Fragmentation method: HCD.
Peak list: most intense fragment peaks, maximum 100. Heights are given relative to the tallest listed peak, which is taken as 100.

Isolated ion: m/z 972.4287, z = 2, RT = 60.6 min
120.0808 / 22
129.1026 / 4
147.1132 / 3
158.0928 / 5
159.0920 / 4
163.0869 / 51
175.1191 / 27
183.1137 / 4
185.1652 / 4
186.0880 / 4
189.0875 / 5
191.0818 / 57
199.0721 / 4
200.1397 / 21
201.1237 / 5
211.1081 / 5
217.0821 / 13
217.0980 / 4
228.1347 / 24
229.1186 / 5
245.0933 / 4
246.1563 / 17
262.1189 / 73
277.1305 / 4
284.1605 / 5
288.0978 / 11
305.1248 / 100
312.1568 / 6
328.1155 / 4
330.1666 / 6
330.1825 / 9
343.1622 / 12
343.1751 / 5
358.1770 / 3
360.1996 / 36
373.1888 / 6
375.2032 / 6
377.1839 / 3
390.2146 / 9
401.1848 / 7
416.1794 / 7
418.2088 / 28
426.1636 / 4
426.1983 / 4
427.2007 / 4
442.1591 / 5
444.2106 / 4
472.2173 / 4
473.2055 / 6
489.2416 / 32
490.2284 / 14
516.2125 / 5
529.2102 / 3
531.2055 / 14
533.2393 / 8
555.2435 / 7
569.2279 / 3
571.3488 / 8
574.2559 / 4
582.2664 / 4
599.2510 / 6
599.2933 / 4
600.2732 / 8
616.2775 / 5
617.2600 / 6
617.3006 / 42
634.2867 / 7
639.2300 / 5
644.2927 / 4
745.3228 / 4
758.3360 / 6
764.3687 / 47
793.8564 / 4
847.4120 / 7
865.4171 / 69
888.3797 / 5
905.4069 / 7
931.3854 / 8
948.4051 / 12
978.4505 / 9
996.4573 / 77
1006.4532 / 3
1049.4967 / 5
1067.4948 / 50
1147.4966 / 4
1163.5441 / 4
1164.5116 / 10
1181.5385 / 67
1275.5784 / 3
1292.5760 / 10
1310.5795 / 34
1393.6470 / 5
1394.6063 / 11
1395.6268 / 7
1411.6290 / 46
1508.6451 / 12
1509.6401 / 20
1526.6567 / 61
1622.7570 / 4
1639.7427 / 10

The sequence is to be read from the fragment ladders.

A neutral mass of 1942.843 Da follows from the precursor at m/z 972.4287 with charge 2+.

y series | from C-terminus | start H2O + H+ (19.018):
y1 175.1191: +156.1013 = R
y2 246.1563: +71.0372 = A
y3 360.1996: +114.0433 = N
y4 489.2416: +129.0420 = E
y5 617.3006: +128.0590 = Q
y6 764.3687: +147.0681 = F
y7 865.4171: +101.0484 = T
y8 996.4573: +131.0402 = M
y9 1067.4948: +71.0375 = A
y10 1181.5385: +114.0437 = N
y11 1310.5795: +129.0410 = E
y12 1411.6290: +101.0495 = T
y13 1526.6567: +115.0277 = D
y14 1639.7427: +113.0860 = L/I
Final y -> MH+: 304.11 = a gap (residues unknown)

The b series goes from the N-terminus, and its starting value is a proton (1.007):
b1 191.0818: +190.0745 = F with the terminal +43.01
b2 305.1248: +114.0430 = N
b3 418.2088: +113.0840 = L/I
b4 533.2393: +115.0305 = D
b5 634.2867: +101.0474 = T
b? 948.4051: +314.1184 = possibly Q + W (order not shown)

[Carbamyl]-FNLDTENAMTFQENAR matches; calculated mass 1942.848 Da. Caveat: nothing in these steps tells L from I.

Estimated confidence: confident
Peak labels: 120.0808 -> immonium F; 158.0928 -> y1-17; 163.0869 -> a1; 175.1191 -> y1; 186.0880 -> int(NA); 189.0875 -> int(DT-28); 191.0818 -> b1; 199.0721 -> int(DT-18); 200.1397 -> int(NL-28); 201.1237 -> int(LD-28); 217.0821 -> int(DT); 228.1347 -> int(NL); 229.1186 -> int(LD); 246.1563 -> y2; 277.1305 -> a2; 288.0978 -> b2-17; 305.1248 -> b2; 312.1568 -> int(LDT-18); 330.1666 -> int(LDT); 343.1622 -> int(NLD); 343.1751 -> y3-17; 360.1996 -> y3; 377.1839 -> int(TFQ); 390.2146 -> a3; 401.1848 -> b3-17; 416.1794 -> int(TENA); 418.2088 -> b3; 444.2106 -> int(NLDT); 472.2173 -> y4-17; 489.2416 -> y4; 516.2125 -> b4-17; 533.2393 -> b4; 582.2664 -> y10-18^2; 599.2933 -> y5-18; 600.2732 -> y5-17; 616.2775 -> b5-18; 617.2600 -> b5-17; 617.3006 -> y5; 634.2867 -> b5; 745.3228 -> b6-18; 764.3687 -> y6; 847.4120 -> y7-18; 865.4171 -> y7; 931.3854 -> b8-17; 948.4051 -> b8; 978.4505 -> y8-18; 996.4573 -> y8; 1067.4948 -> y9; 1164.5116 -> y10-17; 1181.5385 -> y10; 1292.5760 -> y11-18; 1310.5795 -> y11; 1394.6063 -> y12-17; 1411.6290 -> y12; 1508.6451 -> y13-18; 1509.6401 -> y13-17; 1526.6567 -> y13; 1639.7427 -> y14